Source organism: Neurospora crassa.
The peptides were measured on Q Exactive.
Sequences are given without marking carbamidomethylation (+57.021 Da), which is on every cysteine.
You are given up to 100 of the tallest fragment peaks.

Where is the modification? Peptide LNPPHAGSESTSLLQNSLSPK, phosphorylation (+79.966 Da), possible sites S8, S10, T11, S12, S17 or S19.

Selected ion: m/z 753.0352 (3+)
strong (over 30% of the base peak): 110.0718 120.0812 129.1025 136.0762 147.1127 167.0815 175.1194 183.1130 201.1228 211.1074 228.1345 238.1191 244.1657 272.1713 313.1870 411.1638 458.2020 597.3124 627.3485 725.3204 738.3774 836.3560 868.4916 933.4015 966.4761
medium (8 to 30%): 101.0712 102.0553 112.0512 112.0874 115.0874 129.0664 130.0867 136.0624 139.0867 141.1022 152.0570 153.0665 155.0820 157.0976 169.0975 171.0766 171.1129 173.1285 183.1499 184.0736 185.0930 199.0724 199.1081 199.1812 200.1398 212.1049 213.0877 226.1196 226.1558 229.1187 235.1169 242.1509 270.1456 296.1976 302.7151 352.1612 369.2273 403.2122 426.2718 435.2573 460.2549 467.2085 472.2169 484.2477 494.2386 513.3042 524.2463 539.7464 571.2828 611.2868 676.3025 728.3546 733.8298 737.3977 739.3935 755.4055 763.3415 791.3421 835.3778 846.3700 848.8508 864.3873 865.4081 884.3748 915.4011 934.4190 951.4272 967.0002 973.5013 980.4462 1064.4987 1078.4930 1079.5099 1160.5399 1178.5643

Fits S19, not S17: y3 at 411.1638 and y4 at 524.2463. Evidence: y3 at 411.1638, y6 at 725.3204 and b12 at 1178.5643. Fits S19. Does not fit S12. The ions y3 at 411.1638, y6 at 725.3204 and b12 at 1178.5643 fit S19 and not T11. It is on S19, making the peptide LNPPHAGSESTSLLQNSLS[Phospho]PK.

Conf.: very strong, 99%
Peaks accounted for: {"y1": 147.11, "y2": 244.17, "y3": 411.16, "y4": 524.25, "y5": 611.29, "y6": 725.32, "y8": 966.48, "b2": 228.13, "b12": 1178.56, "y1-H2O": 129.10, "y1-NH3": 130.09, "y2-H2O": 226.16, "y3-H3PO4": 313.19, "y3-H3PO4++": 157.10, "y4-H3PO4": 426.27, "y5-H3PO4": 513.30, "y6-H3PO4": 627.35, "y7-H3PO4": 755.41, "y7-H2O": 835.38, "y7-NH3": 836.36, "y8-H3PO4": 868.49, "y13-NH3++": 733.83, "b2-NH3": 211.11, "b12-H2O": 1160.54, "a2": 200.14, "int. PPHA": 403.21, "Q immonium": 101.07, "E immonium": 102.06, "H immonium": 110.07}